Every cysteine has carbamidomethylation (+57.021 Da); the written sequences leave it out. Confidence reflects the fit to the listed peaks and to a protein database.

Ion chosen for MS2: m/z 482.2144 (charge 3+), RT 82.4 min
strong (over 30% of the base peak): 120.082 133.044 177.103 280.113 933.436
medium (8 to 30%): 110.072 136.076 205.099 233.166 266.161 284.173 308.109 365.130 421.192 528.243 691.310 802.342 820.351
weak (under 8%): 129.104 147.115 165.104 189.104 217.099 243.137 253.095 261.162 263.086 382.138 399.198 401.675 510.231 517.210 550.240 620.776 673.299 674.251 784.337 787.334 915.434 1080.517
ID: GFCFLEYEDHK - very high, 99%
Mods: only the fixed ones
Formula: C66H89N15O20S
Share of listed intensity explained: 94%
Bond coverage: 9 of 10
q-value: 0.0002
Measured neutral mass: 1443.621 Da
Labelled peaks:
110.072: Imm-H
120.082: Imm-F
129.104: y(1)-H2O
133.044: Imm-C(cam)
136.076: Imm-Y
147.115: y(1)
177.103: a(2)
205.099: b(2)
233.166: FL-CO internal
243.137: LE internal
253.095: DH internal
261.162: FL internal
266.161: y(2)-H2O
280.113: FC-CO internal
284.173: y(2)
308.109: FC internal
365.130: b(3)
382.138: EDH internal
399.198: y(3)
401.675: y(6)-H2O^2
421.192: CFL internal
510.231: y(4)-H2O
528.243: y(4)
550.240: CFLE internal
620.776: y(9)^2
673.299: y(5)-H2O
691.310: y(5)
802.342: y(6)-H2O
820.351: y(6)
915.434: y(7)-H2O
933.436: y(7)
1080.517: y(8)

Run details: The sample was sourced from Homo sapiens. Recorded for this sample: material: RNA pull-down eluate; treatment: bait: biotinylated sense HILPS RNA. Enzyme used for proteolysis: trypsin. For these measurements the instrument was Q Exactive and fragmentation was done by HCD.